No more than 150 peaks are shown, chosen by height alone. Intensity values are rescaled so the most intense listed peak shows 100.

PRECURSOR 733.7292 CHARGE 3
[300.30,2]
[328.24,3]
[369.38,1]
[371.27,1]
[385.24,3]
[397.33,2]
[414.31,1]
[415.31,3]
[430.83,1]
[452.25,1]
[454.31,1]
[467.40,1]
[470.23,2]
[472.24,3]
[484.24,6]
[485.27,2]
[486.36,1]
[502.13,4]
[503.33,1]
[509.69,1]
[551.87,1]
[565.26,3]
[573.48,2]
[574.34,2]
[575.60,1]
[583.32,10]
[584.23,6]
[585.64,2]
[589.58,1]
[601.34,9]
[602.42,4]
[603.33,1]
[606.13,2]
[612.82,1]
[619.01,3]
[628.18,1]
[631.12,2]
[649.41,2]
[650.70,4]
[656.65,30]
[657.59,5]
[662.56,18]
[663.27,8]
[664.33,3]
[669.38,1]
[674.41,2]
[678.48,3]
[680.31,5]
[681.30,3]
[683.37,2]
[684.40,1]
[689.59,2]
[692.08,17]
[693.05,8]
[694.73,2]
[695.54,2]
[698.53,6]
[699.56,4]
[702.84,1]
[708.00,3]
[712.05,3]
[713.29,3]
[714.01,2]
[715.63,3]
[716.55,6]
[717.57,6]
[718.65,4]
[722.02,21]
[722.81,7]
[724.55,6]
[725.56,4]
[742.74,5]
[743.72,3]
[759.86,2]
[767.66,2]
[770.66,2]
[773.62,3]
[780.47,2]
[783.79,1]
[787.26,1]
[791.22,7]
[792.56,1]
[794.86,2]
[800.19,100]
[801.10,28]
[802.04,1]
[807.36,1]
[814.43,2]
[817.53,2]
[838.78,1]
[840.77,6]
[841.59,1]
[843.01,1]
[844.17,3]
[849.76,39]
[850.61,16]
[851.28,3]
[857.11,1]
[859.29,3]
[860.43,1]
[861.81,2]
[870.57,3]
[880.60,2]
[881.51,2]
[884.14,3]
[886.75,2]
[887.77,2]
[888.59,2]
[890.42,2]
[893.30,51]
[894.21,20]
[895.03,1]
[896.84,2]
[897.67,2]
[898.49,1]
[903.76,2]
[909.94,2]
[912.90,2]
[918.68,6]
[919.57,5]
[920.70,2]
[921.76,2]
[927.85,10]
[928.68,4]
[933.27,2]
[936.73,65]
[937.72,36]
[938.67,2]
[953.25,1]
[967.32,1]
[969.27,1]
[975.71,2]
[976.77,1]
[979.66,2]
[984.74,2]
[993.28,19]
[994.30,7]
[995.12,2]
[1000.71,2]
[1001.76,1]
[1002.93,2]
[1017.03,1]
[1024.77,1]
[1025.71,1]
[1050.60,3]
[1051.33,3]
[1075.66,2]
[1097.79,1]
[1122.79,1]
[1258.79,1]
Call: VDISSVDTAPITPEVFQRPK
P(correct): 0.99
Modifications: none
Molecular formula: C98H159N25O32
Error: +3.4 ppm
Matched intensity: 47%
Bonds covered: 8 of 19
Organism: Leishmania infantum
Order taken from the database: D7-T8, P10-K20
Fragment annotation: 800.19 (y14^2), 936.73 (y17^2), 893.30 (y16^2), 849.76 (y15^2), 656.65 (y11^2), 993.28 (y18^2), 662.56 (y18^3), 692.08 (y12^2), 583.32 (b6-H2O), 927.85 (y17-H2O^2 or y17-NH3^2), 601.34 (b6), 502.13 (b5), 602.42 (b6 isotope), 415.31 (b4), 1050.60 (y19^2), 328.24 (b3), 817.53 (b8)

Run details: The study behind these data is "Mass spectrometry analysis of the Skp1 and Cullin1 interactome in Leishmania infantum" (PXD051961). This one is from Leishmania infantum. Promastigote NP-40 lysates (20 mg protein) immunoprecipitated with anti-myc beads, on-bead trypsin digestion, C18 StageTip desalting; EASY-nLC PicoFrit C18 65 min gradient, Orbitrap Velos DDA top20 CID; Proteome Discoverer/Sequest. The sample: material: promastigote cells; genotype: 3xmyc-mCherry::CUL1 tagged; treatment: anti-myc pull-down, bait CUL1; extract: anti-myc immunoprecipitate, on-bead tryptic digest. The sample was digested using trypsin. The peptide ions were fragmented by CID; the mass spectrometer was LTQ Orbitrap Velos. The fragment scans are low resolution (about ±0.5 m/z).